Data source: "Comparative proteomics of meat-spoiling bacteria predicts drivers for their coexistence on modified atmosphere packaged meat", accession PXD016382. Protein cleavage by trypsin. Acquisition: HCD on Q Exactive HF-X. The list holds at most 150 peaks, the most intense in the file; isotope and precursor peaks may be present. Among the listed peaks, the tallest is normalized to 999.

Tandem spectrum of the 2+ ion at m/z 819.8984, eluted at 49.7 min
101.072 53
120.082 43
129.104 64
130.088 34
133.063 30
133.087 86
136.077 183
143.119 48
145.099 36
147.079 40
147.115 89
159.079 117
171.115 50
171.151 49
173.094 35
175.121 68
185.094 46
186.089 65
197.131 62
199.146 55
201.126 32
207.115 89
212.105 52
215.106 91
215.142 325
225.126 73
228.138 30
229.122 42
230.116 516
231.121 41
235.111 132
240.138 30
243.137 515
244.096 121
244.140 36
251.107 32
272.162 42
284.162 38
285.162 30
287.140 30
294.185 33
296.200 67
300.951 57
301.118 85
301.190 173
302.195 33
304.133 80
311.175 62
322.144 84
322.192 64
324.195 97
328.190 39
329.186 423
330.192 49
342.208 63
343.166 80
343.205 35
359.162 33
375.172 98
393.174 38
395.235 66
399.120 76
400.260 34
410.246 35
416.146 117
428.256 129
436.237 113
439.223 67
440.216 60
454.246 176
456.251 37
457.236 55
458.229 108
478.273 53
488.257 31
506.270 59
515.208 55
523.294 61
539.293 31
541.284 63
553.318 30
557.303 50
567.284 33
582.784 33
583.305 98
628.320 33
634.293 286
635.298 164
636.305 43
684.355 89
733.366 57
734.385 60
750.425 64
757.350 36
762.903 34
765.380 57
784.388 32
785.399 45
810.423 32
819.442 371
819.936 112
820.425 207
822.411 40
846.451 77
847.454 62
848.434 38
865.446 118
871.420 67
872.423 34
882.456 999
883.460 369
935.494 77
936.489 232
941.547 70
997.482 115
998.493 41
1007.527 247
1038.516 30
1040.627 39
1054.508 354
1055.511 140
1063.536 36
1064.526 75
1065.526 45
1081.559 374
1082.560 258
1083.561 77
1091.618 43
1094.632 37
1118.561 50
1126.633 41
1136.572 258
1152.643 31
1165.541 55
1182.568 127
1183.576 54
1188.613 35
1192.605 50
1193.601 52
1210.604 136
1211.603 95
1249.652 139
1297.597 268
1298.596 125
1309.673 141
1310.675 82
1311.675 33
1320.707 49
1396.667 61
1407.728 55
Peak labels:
- y1, 175.121
- y2, 322.192
- y3, 436.237
- y4, 583.305
- y5, 684.355
- y6, 785.399
- y7, 882.456
- y8, 997.482
- y9, 1054.508
- y10, 1182.568
- y11, 1297.597
- y12, 1396.667
- b2, 243.137
- b3, 342.208
- b4, 457.236
- b7, 757.350
- y10-NH3, 1165.541
- y10-H2O 2+, 582.784
- b2-H2O, 225.126
- b3-H2O, 324.195
- b4-H2O, 439.223
- b5-H2O, 567.284
- a2, 215.142
- int DQG, 301.118
- int LVD, 328.190
- int VDQ, 343.166
- int DQGD, 416.146
- int LVDQ, 456.251
- immonium Q, 101.072
- immonium F, 120.082
- b2 13C, 244.140
- y7 13C, 883.460
- y8 13C, 998.493
- y9 13C, 1055.511
- y10 13C, 1183.576
- y11 13C, 1298.596
Possible sequences:
  ELVDQGDPTTFNFR, 0.99
Elemental formula: C72H107N19O25; Intensity explained: 34%; Bonds covered: 12 of 13; Source protein: Sugar kinase (KII88_07145, A0AB35G152); Observed mass: 1637.782 Da; Order not fixed by the main ion series: E1-L2
Apparently also in the isolation window: TANYNNILVPMDGSK [z=2] - y1 147.115, b2 173.094, b3 287.140, y6 634.293, y7 733.366, y8 846.451